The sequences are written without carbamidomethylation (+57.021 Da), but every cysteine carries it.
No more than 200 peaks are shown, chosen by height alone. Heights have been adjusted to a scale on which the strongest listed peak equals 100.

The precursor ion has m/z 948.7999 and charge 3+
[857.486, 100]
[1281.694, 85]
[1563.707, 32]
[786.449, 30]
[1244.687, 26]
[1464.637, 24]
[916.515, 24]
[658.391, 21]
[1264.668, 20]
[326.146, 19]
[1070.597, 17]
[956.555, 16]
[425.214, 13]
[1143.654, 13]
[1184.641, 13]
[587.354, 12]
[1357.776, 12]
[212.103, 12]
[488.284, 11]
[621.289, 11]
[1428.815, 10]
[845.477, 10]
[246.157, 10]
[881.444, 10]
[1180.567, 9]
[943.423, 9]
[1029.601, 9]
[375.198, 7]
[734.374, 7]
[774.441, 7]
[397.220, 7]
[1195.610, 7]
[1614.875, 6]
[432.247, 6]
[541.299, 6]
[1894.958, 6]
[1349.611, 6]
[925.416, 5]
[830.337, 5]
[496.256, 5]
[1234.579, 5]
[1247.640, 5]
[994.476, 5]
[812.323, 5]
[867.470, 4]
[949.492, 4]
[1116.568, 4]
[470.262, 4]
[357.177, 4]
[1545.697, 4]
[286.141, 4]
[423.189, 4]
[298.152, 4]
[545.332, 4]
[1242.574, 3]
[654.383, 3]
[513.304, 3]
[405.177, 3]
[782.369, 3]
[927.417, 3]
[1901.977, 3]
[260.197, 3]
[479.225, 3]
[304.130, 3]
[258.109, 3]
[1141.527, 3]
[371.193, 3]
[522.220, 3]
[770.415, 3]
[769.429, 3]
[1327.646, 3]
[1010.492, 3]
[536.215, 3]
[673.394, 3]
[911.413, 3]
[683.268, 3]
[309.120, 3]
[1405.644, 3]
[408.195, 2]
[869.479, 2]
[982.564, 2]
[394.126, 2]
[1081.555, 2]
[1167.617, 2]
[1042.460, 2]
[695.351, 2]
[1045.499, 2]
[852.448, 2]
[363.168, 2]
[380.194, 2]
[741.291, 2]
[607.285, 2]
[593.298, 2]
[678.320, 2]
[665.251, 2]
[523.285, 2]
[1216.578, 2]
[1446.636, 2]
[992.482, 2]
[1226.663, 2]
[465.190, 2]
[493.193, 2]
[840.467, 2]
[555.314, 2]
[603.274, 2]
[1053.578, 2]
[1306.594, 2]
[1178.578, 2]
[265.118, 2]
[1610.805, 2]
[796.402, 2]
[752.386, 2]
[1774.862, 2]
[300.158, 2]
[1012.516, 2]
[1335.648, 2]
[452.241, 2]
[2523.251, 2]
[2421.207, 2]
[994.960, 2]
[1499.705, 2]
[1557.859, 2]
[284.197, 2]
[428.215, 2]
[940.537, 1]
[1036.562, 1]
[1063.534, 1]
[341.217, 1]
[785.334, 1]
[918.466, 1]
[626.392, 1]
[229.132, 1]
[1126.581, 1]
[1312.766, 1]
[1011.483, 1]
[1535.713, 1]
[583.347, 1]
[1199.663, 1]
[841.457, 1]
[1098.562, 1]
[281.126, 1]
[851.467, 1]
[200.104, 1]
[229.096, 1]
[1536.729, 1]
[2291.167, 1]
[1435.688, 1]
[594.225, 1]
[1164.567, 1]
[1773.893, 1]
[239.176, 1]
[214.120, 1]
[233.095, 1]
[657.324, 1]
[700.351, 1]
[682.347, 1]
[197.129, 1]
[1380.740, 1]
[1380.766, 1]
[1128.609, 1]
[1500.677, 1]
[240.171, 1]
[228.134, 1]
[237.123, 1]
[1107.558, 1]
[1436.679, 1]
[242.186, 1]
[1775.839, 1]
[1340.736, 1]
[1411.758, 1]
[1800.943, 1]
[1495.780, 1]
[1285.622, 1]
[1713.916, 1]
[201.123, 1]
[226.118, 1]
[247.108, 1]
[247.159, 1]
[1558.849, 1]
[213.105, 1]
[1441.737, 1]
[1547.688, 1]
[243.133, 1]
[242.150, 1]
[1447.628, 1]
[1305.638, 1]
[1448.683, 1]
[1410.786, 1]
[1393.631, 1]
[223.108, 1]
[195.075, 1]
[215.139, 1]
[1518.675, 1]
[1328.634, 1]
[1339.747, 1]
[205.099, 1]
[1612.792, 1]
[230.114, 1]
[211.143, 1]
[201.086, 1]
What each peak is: 246.16 y2 +AR, 375.20 y3 +E, 488.28 y4 +I, 587.35 y5 +V, 658.39 y6 +A, 786.45 y7 +Q, 857.49 y8 +A, 956.56 y9 +V, 1070.60 y10 +N, 1184.64 y11 +N, 1281.69 y12 +P, 1380.77 y13 +V, 1495.78 y14 +D, 1610.81 y15 +D, 1773.89 y16 +Y, 1901.98 y17 +K, 2291.17 y20 +EFL, 2523.25 y22 +TM, 423.19 b4, 683.27 b6 +ME, 830.34 b7 +F, 943.42 b8 +L, 1234.58 b10 +KY, 1349.61 b11 +D, 1464.64 b12 +D, 1563.71 b13 +V, 1335.65 b24(2+), 229.13 y2-NH3, 769.43 y7-NH3, 840.47 y8-NH3, 1053.58 y10-NH3, 1167.62 y11-NH3, 1264.67 y12-NH3, 304.13 b3-H2O, 405.18 b4-H2O, 536.22 b5-H2O, 812.32 b7-H2O, 925.42 b8-H2O, 1216.58 b10-H2O, 1446.64 b12-H2O, 1545.70 b13-H2O, 1535.71 a13, 197.13 int. VP, 200.10 int. AQ, 201.09 int. EA, 205.10 int. TM-CO, 212.10 int. PN, 214.12 int. NV, 215.14 int. IE-CO, 229.10 int. NN, 233.10 int. TM, 237.12 int. YT-CO, 242.19 int. LK, 243.13 int. IE, 247.11 int. YT-H2O, 265.12 int. YT, 284.20 int. AVI, 326.15 int. PNN, 394.13 int. YDD, 425.21 int. VPNN, 493.19 int. YDDV, 496.26 int. PNNVA, 522.22 int. KYDD, 213.11 int. PN 13C, 247.16 y2 13C, 1447.63 b12-H2O 13C
First choice: ASYTMEFLKYDDVPNNVAQAVIEAR (prob. 99%)
PTMs: none
Formula: C126H194N32O41S
Calculated mass: 2843.3800 Da
Precursor error: -0.7 ppm
Intensity explained: 58%
Cleavages seen: 22 of 24
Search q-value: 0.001
Species: Enterobacter cloacae
Precursor neutral mass: 2843.378 Da
Order not fixed by the main ion series: A1-Y3

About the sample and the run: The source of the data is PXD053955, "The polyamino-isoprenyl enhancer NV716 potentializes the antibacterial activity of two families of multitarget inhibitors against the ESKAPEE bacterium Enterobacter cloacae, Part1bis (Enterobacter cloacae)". The material is from Enterobacter cloacae. Experimental condition: strain: ATCC 23355; material: cell lysate; extract: streptavidin enrichment of click-labelled proteins. Digestion of the proteins employed trypsin. Tandem mass spectra were obtained on Q Exactive Plus. Note that fragments of known charge are reported as if singly charged.